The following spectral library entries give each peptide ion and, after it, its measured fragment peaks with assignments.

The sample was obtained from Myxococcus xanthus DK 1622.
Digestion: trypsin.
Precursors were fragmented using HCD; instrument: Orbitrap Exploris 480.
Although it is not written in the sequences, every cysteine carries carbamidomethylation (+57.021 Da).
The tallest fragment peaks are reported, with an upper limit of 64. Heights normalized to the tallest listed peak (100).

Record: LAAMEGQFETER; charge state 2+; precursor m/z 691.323
256.166:59 [b3]
261.091:11 [internal ME]
274.121:3 [internal AAM]
297.119:4
304.160:4 [y2]
311.207:10
331.233:3
332.127:7 [internal AME]
339.166:4
359.210:5 [a4]
378.666:5
385.208:3
387.205:6 [b4]
403.164:5 [internal AAME]
405.209:14 [y3]
414.201:4
428.200:3
445.212:3
485.716:5
498.227:3 [y8++]
514.226:10
516.245:6 [b5]
534.252:14 [y4]
539.273:3
541.257:4
549.766:4
554.744:3 [y9-H2O++]
563.751:11 [y9++]
599.263:5 [y10++]
605.276:2
626.650:3
628.404:16
636.308:3
659.004:4
673.313:3
674.306:3
681.321:30 [y5]
681.832:5
683.320:3 [b7-H2O]
742.445:8
756.325:5
792.361:4
809.380:14 [y6]
843.496:8
849.373:4 [y7-NH3]
865.453:3
866.400:100 [y7]
890.441:2
939.467:5
944.543:19
954.444:5
970.425:3
977.435:9 [b9]
978.421:7 [y8-NH3]
995.444:86 [y8]
1025.485:2
1027.444:9
1075.521:3
1100.619:3
1126.486:51 [y9]
1139.528:3
1197.521:54 [y10]
1215.648:3
1268.564:14 [y11]
Probability correct: 99%

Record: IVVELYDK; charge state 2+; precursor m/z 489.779
262.140:15 [y2]
269.187:2
273.120:3
275.127:1
277.156:2
279.100:1
290.148:2
312.229:2 [b3]
314.207:5
328.187:3 [internal VVE]
342.202:13 [internal VEL]
344.155:2
361.184:4
375.135:3
383.701:2 [y6++]
389.185:2
392.181:6 [internal LYD]
400.232:1
400.986:2
401.180:3
407.193:2 [y3-H2O]
418.205:33
425.204:18 [y3]
429.237:6
441.272:2 [b4]
441.722:2
462.244:1
475.270:2
477.271:2
480.751:2
481.265:2 [parent-NH3++]
497.296:1
500.770:2
505.268:3 [internal VELY]
521.222:1 [internal ELYD]
532.226:2
538.288:19 [y4]
539.788:2
544.282:1
549.245:64
587.350:1
592.813:6
596.330:2
620.299:3
632.345:2
646.261:2
647.252:3
649.334:5
664.123:2
664.167:1
664.272:88
667.330:21 [y5]
702.383:3
719.364:2
725.408:1
745.388:4
759.349:2
760.339:2
766.255:1
766.399:100 [y6]
777.206:2
777.356:95
849.450:4
865.467:26 [y7]
Probability correct: 99%

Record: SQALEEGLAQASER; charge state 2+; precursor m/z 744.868
259.094:5 [internal EE]
269.126:4 [b3-H2O]
270.110:7 [b3-NH3]
287.135:100 [b3]
304.164:5 [y2]
313.188:3 [internal QAL]
314.175:6
316.116:2 [internal EEG]
331.199:6
355.199:3
365.183:3
370.255:2
372.226:9 [a4]
383.195:5 [b4-NH3]
387.208:5
388.213:6
391.193:14 [y3]
398.168:3
400.216:16 [b4]
402.224:16
416.182:4
460.209:2
462.229:20 [y4]
463.239:4
472.299:6
473.296:13
500.302:7
501.293:15
502.289:3
511.256:4 [b5-H2O]
512.240:2 [b5-NH3]
529.260:10 [b5]
573.275:4
590.289:24 [y5]
591.301:4
609.248:3
613.329:4
658.311:4 [b6]
661.326:52 [y6]
697.321:4 [b7-H2O]
715.334:3
727.386:5
735.867:6 [parent-H2O++]
774.407:17 [y7]
778.703:5
779.357:3
800.429:2
810.402:3 [b8-H2O]
811.428:3
828.410:3 [b8]
831.432:76 [y8]
899.448:2 [b9]
942.468:3 [y9-H2O]
960.474:76 [y9]
1029.524:4
1071.506:8 [y10-H2O]
1075.566:3
1089.516:96 [y10]
1090.803:3
1124.543:4
1162.570:2
1202.602:44 [y11]
1273.638:62 [y12]
1274.980:3
Probability correct: 99%